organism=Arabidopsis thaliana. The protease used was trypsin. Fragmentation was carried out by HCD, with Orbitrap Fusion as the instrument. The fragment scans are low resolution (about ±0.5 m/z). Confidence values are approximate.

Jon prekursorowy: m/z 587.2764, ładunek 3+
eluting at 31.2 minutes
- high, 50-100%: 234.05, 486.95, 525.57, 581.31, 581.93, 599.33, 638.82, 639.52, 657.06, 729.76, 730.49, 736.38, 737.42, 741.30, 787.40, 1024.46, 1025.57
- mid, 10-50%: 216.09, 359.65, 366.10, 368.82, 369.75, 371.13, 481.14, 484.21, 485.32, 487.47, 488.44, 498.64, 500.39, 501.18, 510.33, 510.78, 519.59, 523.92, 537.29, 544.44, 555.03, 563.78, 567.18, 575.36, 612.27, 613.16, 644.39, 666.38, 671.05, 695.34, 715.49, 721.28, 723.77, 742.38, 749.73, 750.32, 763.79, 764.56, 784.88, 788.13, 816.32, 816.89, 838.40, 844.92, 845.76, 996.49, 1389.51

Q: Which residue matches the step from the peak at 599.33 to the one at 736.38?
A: The gap equals 137.05 and corresponds to histidine (H), which has a residue mass of 137.06.

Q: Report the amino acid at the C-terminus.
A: Lysine, K.

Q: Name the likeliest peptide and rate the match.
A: {"ADDGPREPWHDLHSK": 0.99}

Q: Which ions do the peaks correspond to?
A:
| m/z | ion |
|---|---|
| 216.09 | y2-H2O |
| 234.05 | y2 |
| 368.82 | y6++ |
| 371.13 | y3 or b7++ |
| 484.21 | y4 |
| 486.95 | y12+++ |
| 510.33 | y8++ |
| 525.57 | y13+++ |
| 563.78 | y14+++ |
| 599.33 | y5 |
| 612.27 | b6 |
| 638.82 | b11++ |
| 695.34 | b12++ |
| 729.76 | y12++ |
| 736.38 | y6 |
| 737.42 | y6 iso1 |
| 741.30 | b7 |
| 742.38 | b7 iso1 |
| 763.79 | b13++ |
| 787.40 | y13++ |
| 838.40 | b8 |
| 844.92 | y14++ |
| 996.49 | a9 |
| 1024.46 | b9 |
| 1025.57 | b9 iso1 |
| 1389.51 | b12 |